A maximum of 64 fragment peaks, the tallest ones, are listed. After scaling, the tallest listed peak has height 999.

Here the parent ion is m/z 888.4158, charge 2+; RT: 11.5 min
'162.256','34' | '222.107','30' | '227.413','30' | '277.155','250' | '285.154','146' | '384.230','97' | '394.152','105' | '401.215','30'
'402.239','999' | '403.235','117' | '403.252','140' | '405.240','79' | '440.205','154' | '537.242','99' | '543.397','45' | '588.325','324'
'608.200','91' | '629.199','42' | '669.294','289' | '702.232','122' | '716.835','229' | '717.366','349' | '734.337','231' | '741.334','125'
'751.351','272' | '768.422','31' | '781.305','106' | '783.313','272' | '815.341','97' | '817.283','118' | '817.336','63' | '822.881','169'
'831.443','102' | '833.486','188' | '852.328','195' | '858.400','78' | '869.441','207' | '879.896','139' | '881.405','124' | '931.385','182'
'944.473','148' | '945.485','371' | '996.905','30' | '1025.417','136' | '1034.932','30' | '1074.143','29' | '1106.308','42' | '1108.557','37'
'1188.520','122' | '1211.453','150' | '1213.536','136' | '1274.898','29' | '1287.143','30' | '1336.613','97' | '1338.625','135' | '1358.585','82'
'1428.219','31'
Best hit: LYYNDYNLEWPSAK
Chance of being right: 99%
Precursor mass error: -1.8 ppm; Protein match: Beta-xylanase (CHGG_03680, Q2H7X4); Species: Chaetomium globosum; Order taken from the database: L1-Y2, N4-D5, N7-L8, P11-K14
Fragment matches:
277.16 → b2
384.23 → y4-H2O
402.24 → y4
537.24 → b4-NH3
588.33 → y5
669.29 → b5
717.37 → y6
741.33 → y12-H2O++
822.88 → y13-H2O++
879.90 → parent-NH3++
944.47 → y8
1188.52 → b9
1336.61 → y11

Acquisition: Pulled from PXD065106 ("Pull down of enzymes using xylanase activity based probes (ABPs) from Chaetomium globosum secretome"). organism=Chaetomium globosum. Secretome reacted with probe 3-Bio or DMSO, acetone precipitated, captured on streptavidin magnetic beads, washed, trypsin digested on beads, EvoTip, timsTOF HT LC-MS/MS. Experimental condition: material: secretome; medium: Mandels medium with 10 g/L arabinoxylan; extract: streptavidin bead pull-down, tryptic digest. Digestion: trypsin. Run on timsTOF HT.